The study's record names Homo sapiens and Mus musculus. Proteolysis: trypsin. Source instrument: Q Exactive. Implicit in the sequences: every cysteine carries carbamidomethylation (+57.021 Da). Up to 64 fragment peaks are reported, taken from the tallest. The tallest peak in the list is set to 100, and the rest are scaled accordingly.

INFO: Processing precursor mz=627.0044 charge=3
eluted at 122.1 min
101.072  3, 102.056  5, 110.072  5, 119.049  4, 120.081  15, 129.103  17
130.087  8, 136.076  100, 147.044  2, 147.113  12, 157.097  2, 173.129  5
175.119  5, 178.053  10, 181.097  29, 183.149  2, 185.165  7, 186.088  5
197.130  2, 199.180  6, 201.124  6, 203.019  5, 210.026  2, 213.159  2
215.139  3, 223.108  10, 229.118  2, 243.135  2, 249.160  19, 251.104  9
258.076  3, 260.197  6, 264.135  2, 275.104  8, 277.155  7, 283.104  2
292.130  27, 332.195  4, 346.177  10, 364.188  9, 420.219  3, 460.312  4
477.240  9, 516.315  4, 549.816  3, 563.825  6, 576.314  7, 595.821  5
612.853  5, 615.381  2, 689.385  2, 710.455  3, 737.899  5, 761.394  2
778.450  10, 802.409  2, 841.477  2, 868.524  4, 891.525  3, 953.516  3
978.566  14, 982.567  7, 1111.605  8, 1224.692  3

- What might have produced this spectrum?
  YQISYLENSAHLTVLK, 99%

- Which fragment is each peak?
  101.072: imm. Q | 102.056: imm. E | 110.072: imm. H | 129.103: y1-H2O | 130.087: y1-NH3 | 136.076: imm. Y | 147.113: y1 | 173.129: int. IS-CO | 185.165: int. VL-CO | 197.130: int. LT-H2O | 201.124: int. IS | 213.159: int. VL | 215.139: int. LT | 223.108: int. SY-CO | 243.135: int. LE | 249.160: int. YL-CO | 251.104: int. SY | 260.197: y2 | 264.135: a2 | 275.104: b2-NH3 | 277.155: int. YL | 292.130: b2 | 346.177: int. ISY-H2O | 364.188: int. ISY | 460.312: y4 | 612.853: y11++ | 710.455: y6 | 737.899: y13++ | 868.524: y8 | 982.567: y9 | 1111.605: y10 | 1224.692: y11